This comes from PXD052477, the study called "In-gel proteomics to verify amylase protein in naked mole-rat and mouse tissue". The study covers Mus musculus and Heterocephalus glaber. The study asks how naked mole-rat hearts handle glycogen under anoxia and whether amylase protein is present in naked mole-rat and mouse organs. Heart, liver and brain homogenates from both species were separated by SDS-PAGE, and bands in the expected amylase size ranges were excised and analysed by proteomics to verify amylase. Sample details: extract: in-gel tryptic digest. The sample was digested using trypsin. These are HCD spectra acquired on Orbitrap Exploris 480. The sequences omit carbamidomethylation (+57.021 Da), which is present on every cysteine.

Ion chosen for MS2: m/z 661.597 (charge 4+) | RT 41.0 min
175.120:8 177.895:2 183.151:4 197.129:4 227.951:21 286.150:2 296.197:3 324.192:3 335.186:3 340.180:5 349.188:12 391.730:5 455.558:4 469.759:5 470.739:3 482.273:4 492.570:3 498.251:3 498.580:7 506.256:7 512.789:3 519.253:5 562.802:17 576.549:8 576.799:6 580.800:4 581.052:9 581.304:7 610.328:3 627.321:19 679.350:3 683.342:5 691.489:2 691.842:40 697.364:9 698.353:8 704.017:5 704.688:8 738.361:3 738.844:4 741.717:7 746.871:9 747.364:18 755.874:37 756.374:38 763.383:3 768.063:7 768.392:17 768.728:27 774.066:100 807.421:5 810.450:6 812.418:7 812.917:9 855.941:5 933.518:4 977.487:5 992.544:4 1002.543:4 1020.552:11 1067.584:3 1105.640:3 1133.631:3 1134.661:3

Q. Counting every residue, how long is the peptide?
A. It contains 22 residues.

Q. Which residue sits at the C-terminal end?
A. Arginine, i.e. R.

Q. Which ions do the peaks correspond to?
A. 175.120 y1; 197.129 a2; 286.150 y2-H2O; 296.197 a3; 324.192 b3; 470.739 y7 2+; 482.273 internal PIRD; 506.256 y8 2+; 519.253 y4; 562.802 y9 2+; 580.800 y19 4+; 581.052 y19 4+ 13C; 581.304 y19 4+ 13C2; 627.321 y10 2+; 691.842 y11 2+; 697.364 internal PIRDQS; 704.017 y17 3+; 741.717 y18 3+; 746.871 y12-H2O 2+; 747.364 y12-NH3 2+; 755.874 y12 2+; 756.374 y12 2+ 13C; 774.066 y19 3+; 812.418 y13 2+; 812.917 y13 2+ 13C; 855.941 y14 2+; 933.518 b8; 977.487 y16 2+; 1002.543 b9-H2O; 1020.552 b9; 1105.640 a10; 1133.631 b10

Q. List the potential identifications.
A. [-17.0265]-QLVPIRDQSLQEELARQHTNER
Confidence in the match: 0.99
Also possible: -